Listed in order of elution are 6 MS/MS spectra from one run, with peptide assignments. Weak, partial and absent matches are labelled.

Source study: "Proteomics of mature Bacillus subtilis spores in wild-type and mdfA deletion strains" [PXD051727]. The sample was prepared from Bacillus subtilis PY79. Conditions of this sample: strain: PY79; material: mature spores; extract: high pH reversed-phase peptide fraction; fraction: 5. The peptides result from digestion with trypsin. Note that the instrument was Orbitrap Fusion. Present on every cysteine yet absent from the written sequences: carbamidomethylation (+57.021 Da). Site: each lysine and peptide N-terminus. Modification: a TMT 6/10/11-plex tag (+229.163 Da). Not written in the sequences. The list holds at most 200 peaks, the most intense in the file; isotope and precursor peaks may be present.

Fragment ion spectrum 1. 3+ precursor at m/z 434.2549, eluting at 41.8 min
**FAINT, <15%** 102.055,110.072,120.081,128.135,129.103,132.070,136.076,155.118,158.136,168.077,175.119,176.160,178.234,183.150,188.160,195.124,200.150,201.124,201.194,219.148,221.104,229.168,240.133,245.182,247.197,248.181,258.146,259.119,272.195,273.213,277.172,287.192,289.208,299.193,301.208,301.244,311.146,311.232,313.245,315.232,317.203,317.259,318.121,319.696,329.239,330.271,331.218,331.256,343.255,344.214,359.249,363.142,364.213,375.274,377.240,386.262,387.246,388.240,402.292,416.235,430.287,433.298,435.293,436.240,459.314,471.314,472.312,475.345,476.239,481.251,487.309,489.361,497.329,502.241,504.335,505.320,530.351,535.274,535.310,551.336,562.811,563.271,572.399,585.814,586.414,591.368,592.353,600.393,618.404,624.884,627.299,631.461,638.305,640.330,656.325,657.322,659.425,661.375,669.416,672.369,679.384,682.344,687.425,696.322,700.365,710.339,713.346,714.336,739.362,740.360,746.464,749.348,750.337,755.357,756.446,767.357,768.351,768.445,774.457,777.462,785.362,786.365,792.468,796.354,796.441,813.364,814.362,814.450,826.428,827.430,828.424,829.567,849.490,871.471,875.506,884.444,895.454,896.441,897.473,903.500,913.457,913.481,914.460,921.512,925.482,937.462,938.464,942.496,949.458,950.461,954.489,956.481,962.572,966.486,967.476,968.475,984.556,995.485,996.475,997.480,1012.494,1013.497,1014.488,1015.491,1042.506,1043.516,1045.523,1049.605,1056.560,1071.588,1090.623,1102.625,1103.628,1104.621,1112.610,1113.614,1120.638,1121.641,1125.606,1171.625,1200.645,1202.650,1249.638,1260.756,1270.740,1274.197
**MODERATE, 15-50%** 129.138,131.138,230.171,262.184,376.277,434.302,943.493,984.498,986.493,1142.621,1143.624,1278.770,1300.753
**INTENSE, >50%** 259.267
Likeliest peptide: SLGLSSEK with a sodium ion in place of a proton (+21.982 Da) (unlocalised)
Certainty: 40%
Other candidates: other, probability 60%
Fragment annotation: 376.277 y1, 814.450 y5, 871.471 y6, 436.240 y6^2, 984.556 y7, 317.203 b1, 430.287 b2, 487.309 b3, 600.393 b4, 687.425 b5, 774.457 b6, 925.482 b7, 359.249 y1-NH3, 796.441 y5-H2O, 669.416 b5-H2O, 756.446 b6-H2O, 289.208 a1, 402.292 a2, 459.314 a3, 572.399 a4, 746.464 a6, 1300.753 prec, 230.171 intact tag, 128.135 reporter ion, 129.138 reporter ion, 131.138 reporter ion

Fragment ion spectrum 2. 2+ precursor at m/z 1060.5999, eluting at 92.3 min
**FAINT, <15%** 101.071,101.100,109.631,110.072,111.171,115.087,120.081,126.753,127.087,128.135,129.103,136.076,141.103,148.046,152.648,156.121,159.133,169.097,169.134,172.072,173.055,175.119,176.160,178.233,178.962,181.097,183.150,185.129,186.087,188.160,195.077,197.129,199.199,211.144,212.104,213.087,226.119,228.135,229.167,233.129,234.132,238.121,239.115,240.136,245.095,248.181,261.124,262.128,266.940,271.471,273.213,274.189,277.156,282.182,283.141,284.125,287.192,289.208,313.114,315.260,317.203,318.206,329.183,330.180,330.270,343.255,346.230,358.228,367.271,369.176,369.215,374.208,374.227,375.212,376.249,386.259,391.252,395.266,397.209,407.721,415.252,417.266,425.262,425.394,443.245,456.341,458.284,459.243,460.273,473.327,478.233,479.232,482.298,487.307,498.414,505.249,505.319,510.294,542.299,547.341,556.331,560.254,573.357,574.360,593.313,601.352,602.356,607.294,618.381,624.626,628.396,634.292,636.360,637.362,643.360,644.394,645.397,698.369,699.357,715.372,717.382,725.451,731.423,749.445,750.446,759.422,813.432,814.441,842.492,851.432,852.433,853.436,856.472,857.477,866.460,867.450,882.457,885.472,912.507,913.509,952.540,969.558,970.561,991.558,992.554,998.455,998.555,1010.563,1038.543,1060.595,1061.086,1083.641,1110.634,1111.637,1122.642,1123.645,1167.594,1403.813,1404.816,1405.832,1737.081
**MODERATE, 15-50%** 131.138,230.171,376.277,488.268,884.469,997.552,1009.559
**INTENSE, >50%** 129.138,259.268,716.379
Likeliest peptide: SGNIDPALIPYIMEK at M+1
Certainty: 99%
Other candidates: none
Fragment annotation: 376.277 y1, 505.319 y2, 636.360 y3, 749.445 y4, 912.507 y5, 1009.559 y6, 1122.642 y7, 1403.813 y10, 317.203 b1, 374.227 b2, 488.268 b3, 601.352 b4, 716.379 b5, 813.432 b6, 884.469 b7, 997.552 b8, 1110.634 b9, 487.307 y2-H2O, 991.558 y6-H2O, 698.369 b5-H2O, 699.357 b5-NH3, 866.460 b7-H2O, 867.450 b7-NH3, 289.208 a1, 346.230 a2, 460.273 a3, 573.357 a4, 856.472 a7, 969.558 a8, 141.103 internal PA-CO, 169.097 internal PA, 172.072 internal GN, 183.150 internal IP-CO, 185.129 internal AL, 211.144 internal IP, 213.087 internal DP, 228.135 internal NI, 233.129 internal PY-CO, 261.124 internal PY, 277.156 internal YI, 282.182 internal PAL, 284.125 internal DPA, 374.208 internal IPY, 395.266 internal PALI, 397.209 internal IDPA, 505.249 internal PYIM, 634.292 internal PYIME, 136.076 imm Y, 230.171 intact tag, 128.135 reporter ion, 129.138 reporter ion, 131.138 reporter ion, 234.132 internal PY-CO+i, 262.128 internal PY+i, 318.206 b1+i, 375.212 internal IPY+i, 574.360 a4+i, 602.356 b4+i, 637.362 y3+i, 717.382 b5+i, 750.446 y4+i, 814.441 b6+i, 857.477 a7+i, 885.472 b7+i, 913.509 y5+i, 970.561 a8+i, 992.554 y6-H2O+i, 998.555 b8+i, 1010.563 y6+i, 1111.637 b9+i, 1123.645 y7+i, 1404.816 y10+i

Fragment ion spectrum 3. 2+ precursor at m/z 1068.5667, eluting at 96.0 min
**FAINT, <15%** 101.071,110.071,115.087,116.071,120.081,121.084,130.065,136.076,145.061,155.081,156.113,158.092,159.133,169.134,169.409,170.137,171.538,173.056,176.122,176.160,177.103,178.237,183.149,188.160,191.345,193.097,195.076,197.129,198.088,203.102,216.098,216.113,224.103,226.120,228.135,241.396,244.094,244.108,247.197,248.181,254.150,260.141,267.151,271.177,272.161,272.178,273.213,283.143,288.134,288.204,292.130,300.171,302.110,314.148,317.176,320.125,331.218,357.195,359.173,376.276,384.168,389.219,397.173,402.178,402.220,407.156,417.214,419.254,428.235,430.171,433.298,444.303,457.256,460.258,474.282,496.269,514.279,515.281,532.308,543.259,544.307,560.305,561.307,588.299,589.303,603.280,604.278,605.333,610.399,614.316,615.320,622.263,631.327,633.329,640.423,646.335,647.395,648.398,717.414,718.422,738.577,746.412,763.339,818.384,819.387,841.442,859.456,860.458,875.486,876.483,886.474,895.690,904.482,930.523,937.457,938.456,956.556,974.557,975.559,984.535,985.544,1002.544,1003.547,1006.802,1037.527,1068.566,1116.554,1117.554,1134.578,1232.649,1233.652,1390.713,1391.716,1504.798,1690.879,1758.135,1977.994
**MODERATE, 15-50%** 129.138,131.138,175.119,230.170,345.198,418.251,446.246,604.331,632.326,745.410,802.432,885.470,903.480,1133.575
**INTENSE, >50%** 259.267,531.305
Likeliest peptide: DTWIGTVPVGYADGWLR at M+1
Certainty: 99%
Other candidates: none
Fragment annotation: 175.119 y1, 288.204 y2, 474.282 y3, 531.305 y4, 646.335 y5, 937.457 y8, 1133.575 y10, 1232.649 y11, 1390.713 y13, 345.198 b1, 446.246 b2, 632.326 b3, 745.410 b4, 802.432 b5, 903.480 b6, 1002.544 b7, 158.092 y1-NH3, 271.177 y2-NH3, 457.256 y3-NH3, 514.279 y4-NH3, 1116.554 y10-NH3, 428.235 b2-H2O, 614.316 b3-H2O, 885.470 b6-H2O, 984.535 b7-H2O, 418.251 a2, 604.331 a3, 717.414 a4, 875.486 a6, 974.557 a7, 145.061 internal DG-CO, 169.134 internal VP-CO, 173.056 internal DG, 197.129 internal VP, 216.113 internal GW-CO, 244.094 internal ADG, 244.108 internal GW, 254.150 internal PVG, 260.141 internal TW-CO, 272.161 internal IGT, 272.178 internal WI-CO, 288.134 internal TW, 292.130 internal GYA, 300.171 internal WI, 357.195 internal WIG, 407.156 internal GYAD, 417.214 internal PVGY, 430.171 internal ADGW, 603.280 internal PVGYAD, 136.076 imm Y, 230.170 intact tag, 129.138 reporter ion, 131.138 reporter ion, 170.137 internal VP-CO+i, 176.122 y1+i, 419.254 a2+i, 515.281 y4-NH3+i, 532.308 y4+i, 604.278 internal PVGYAD+i, 605.333 a3+i, 615.320 b3-H2O+i, 633.329 b3+i, 718.422 a4+i, 746.412 b4+i, 876.483 a6+i, 886.474 b6-H2O+i, 904.482 b6+i, 938.456 y8+i, 975.559 a7+i, 985.544 b7-H2O+i, 1003.547 b7+i, 1117.554 y10-NH3+i, 1134.578 y10+i, 1233.652 y11+i, 1391.716 y13+i

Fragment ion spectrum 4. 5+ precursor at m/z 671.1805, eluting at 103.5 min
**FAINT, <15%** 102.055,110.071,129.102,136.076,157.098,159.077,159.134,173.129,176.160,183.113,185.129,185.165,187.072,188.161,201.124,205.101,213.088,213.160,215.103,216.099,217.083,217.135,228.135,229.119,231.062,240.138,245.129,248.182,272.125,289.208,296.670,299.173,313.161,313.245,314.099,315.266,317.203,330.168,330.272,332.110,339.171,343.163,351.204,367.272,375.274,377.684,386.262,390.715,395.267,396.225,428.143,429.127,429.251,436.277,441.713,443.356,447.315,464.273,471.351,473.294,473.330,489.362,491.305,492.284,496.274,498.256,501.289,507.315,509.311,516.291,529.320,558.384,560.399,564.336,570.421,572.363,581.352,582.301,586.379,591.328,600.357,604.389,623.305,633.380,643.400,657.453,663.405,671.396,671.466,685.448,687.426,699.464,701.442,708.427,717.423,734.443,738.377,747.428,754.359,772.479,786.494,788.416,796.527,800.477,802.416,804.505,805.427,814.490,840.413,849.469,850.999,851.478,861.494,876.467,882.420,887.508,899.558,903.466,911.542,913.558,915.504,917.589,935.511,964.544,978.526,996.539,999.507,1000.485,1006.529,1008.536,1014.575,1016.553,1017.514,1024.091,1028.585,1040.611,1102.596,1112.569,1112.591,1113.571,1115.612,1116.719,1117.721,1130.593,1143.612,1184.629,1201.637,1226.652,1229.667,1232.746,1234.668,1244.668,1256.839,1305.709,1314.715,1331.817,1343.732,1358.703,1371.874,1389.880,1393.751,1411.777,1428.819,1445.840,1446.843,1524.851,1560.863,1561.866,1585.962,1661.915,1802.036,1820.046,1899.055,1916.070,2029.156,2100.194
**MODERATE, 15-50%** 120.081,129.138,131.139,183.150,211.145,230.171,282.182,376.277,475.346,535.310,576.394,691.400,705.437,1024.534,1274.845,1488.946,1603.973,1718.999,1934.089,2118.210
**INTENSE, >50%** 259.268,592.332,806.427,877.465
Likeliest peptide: SFAGVDAFPIALNTN(deam)DVDKIVETVK
Certainty: 90%
Other candidates: SFAGVDAFPIALN(deam)TNDVDKIVETVK, probability 5%
Fragment annotation (best match): 376.277 y1, 475.346 y2, 576.394 y3, 705.437 y4, 804.505 y5, 917.589 y6, 1274.845 y7, 1389.880 y8, 1488.946 y9, 1603.973 y10, 1718.999 y11, 1820.046 y12, 1934.089 y13, 1024.091 y14^2, 2118.210 y15, 317.203 b1, 464.273 b2, 535.310 b3, 592.332 b4, 691.400 b5, 806.427 b6, 877.465 b7, 1024.534 b8, 1234.668 b10, 1305.709 b11, 558.384 y3-H2O, 687.426 y4-H2O, 786.494 y5-H2O, 1256.839 y7-H2O, 1371.874 y8-H2O, 1585.962 y10-H2O, 850.999 y11-H2O^2, 1802.036 y12-H2O, 1916.070 y13-H2O, 2029.156 y14-H2O, 2100.194 y15-H2O, 788.416 b6-H2O, 1006.529 b8-H2O, 289.208 a1, 436.277 a2, 507.315 a3, 564.336 a4, 663.405 a5, 849.469 a7, 996.539 a8, 129.102 internal GV-CO, 157.098 internal GV, 159.077 internal DA-CO, 173.129 internal TV-CO, 183.113 internal TV-H2O, 183.150 internal PI-CO, 185.129 internal IA, 185.165 internal IV-CO, 187.072 internal DA, 201.124 internal TV, 211.145 internal PI, 213.160 internal IV, 215.103 internal VD, 216.099 internal NT, 217.083 internal TN(deam), 217.135 internal FP-CO, 228.135 internal LN, 229.119 internal VE, 231.062 internal N(deam)D, 245.129 internal FP, 272.125 internal GVD, 282.182 internal PIA, 299.173 internal ALN, 314.099 internal TN(deam)D-H2O, 330.168 internal VET, 332.110 internal TN(deam)D, 343.163 internal AGVD, 395.267 internal PIAL, 429.251 internal AFPI, 443.356 internal KI-CO, 471.351 internal KI, 473.294 internal DK, 509.311 internal PIALN, 570.421 internal KIV, 572.363 internal VDK, 586.379 internal DKI, 685.448 internal VDKI, 699.464 internal KIVE, 102.055 imm E, 120.081 imm F, 230.171 intact tag, 129.138 reporter ion, 131.139 reporter ion

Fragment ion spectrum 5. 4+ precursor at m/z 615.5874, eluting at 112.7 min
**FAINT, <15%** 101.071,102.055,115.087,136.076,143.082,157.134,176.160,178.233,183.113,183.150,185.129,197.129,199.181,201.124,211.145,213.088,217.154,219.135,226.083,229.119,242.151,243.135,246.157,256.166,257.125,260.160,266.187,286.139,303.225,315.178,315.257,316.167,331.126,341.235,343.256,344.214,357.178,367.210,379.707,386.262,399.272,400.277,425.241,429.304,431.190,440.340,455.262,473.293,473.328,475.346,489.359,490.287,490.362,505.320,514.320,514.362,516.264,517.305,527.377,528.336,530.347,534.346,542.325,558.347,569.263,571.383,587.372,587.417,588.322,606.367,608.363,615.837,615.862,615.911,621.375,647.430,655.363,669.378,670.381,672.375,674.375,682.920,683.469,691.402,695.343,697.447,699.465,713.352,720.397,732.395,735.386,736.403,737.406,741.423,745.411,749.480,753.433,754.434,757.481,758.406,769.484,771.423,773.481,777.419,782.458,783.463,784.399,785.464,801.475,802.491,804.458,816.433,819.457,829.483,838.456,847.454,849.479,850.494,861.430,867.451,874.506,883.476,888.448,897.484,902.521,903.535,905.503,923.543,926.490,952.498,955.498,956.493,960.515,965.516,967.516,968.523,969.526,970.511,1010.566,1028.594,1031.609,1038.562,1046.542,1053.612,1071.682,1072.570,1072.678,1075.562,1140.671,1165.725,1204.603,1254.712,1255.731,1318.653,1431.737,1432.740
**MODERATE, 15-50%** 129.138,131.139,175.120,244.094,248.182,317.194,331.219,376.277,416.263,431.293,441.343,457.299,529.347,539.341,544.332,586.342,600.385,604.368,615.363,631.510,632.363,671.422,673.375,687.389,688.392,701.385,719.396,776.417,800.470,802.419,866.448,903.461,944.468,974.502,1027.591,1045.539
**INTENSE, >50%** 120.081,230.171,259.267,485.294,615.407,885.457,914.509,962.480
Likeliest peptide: TPGFSGADLENLLNEAALVAAR at M+1
Certainty: 99%
Other candidates: none
Fragment annotation: 175.120 y1, 246.157 y2, 317.194 y3, 416.263 y4, 529.347 y5, 600.385 y6, 671.422 y7, 800.470 y8, 914.509 y9, 1027.591 y10, 1140.671 y11, 1254.712 y12, 331.219 b1, 485.294 b3, 632.363 b4, 719.396 b5, 776.417 b6, 847.454 b7, 962.480 b8, 1075.562 b9, 1204.603 b10, 1318.653 b11, 1431.737 b12, 782.458 y8-H2O, 897.484 y9-NH3, 1010.566 y10-NH3, 701.385 b5-H2O, 758.406 b6-H2O, 944.468 b8-H2O, 303.225 a1, 400.277 a2, 457.299 a3, 604.368 a4, 691.402 a5, 819.457 a7, 242.151 internal VAA, 244.094 internal GAD, 256.166 internal AAL, 331.126 internal SGAD, 357.178 internal LEN, 455.262 internal NLLN, 102.055 imm E, 120.081 imm F, 230.171 intact tag, 129.138 reporter ion, 131.139 reporter ion, 530.347 y5+i, 720.397 b5+i, 777.419 b6+i, 783.463 y8-H2O+i, 801.475 y8+i, 1028.594 y10+i, 1432.740 b12+i

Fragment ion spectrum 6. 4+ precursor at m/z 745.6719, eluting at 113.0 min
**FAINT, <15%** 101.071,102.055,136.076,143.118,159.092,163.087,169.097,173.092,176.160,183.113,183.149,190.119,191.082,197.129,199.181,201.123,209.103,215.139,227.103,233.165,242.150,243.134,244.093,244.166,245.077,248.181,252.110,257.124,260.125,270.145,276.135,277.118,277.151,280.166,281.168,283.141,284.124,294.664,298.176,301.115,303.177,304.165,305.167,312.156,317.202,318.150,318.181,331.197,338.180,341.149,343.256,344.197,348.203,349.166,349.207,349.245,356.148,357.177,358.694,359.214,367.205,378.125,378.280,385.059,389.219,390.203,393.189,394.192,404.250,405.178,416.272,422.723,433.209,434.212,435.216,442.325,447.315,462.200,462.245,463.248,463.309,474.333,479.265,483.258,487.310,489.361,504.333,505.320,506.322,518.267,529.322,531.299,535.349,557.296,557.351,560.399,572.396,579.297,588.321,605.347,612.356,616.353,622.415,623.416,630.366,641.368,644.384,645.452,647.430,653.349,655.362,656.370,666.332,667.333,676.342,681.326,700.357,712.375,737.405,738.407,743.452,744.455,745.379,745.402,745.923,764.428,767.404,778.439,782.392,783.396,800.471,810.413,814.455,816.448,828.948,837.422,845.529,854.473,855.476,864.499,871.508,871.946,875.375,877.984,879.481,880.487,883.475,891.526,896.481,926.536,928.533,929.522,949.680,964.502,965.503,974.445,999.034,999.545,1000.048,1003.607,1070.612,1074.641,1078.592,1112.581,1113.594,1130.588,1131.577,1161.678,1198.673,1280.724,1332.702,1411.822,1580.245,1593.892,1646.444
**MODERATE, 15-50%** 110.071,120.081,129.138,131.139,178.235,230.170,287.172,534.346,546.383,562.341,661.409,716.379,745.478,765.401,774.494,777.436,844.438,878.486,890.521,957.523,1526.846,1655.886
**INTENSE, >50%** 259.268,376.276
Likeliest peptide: EGLTFILASHLDEVLEHALVGEK at M+1
Certainty: 99%
Other candidates: none
Fragment annotation: 376.276 y1, 505.320 y2, 562.341 y3, 661.409 y4, 774.494 y5, 845.529 y6, 359.214 b1, 529.322 b3, 630.366 b4, 777.436 b5, 890.521 b6, 1003.607 b7, 1074.641 b8, 1161.678 b9, 1411.822 b11, 1526.846 b12, 1655.886 b13, 877.984 b14^2, 487.310 y2-H2O, 644.384 y4-NH3, 612.356 b4-H2O, 1280.724 b10-H2O, 338.180 internal SHL, 479.265 internal VLEH, 102.055 imm E, 110.071 imm H, 120.081 imm F, 230.170 intact tag, 129.138 reporter ion, 131.139 reporter ion, 506.322 y2+i, 778.439 b5+i, 878.486 b14^2+i, 891.526 b6+i